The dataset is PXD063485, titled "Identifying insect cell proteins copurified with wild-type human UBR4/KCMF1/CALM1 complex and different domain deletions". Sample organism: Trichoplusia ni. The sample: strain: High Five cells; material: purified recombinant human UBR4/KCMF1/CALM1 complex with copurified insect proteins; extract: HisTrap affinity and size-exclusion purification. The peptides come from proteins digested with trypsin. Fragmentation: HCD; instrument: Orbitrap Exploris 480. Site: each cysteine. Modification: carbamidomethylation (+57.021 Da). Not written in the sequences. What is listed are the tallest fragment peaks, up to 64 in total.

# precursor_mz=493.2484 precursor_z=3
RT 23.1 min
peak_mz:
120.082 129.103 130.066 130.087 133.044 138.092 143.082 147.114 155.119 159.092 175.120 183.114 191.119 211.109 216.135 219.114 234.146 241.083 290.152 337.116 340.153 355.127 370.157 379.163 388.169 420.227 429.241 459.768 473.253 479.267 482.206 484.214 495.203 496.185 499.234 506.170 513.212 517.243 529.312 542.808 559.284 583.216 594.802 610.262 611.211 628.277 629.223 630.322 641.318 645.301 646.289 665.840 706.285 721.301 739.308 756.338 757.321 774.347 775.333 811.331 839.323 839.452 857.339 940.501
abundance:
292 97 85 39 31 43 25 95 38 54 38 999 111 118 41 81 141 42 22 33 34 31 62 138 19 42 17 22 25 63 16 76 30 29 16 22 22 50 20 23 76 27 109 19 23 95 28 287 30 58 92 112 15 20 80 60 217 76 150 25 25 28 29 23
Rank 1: FAAACTGGGRPSVAR
Estimated confidence: 99%
Mods: only the fixed ones | Monoisotopic mass: 1476.7256 Da | Mass error: -1.5 ppm | Intensity explained: 27% | Backbone bonds with an ion: 7 of 14 | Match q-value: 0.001 | From protein: Triple functional domain protein isoform X1 (LOC113504138, A0A7E5WN24) | Measured neutral mass: 1476.723 Da
Ion assignments:
mz,ion
120.082,imm(F)
133.044,imm(C(cam))
175.120,y1
191.119,a2
219.114,b2
290.152,b3
420.227,y9-NH3^2
479.267,y10^2
529.312,y5
559.284,y11^2
594.802,y12^2
630.322,y13^2
665.840,y14^2
839.452,y9-NH3
940.501,y10-NH3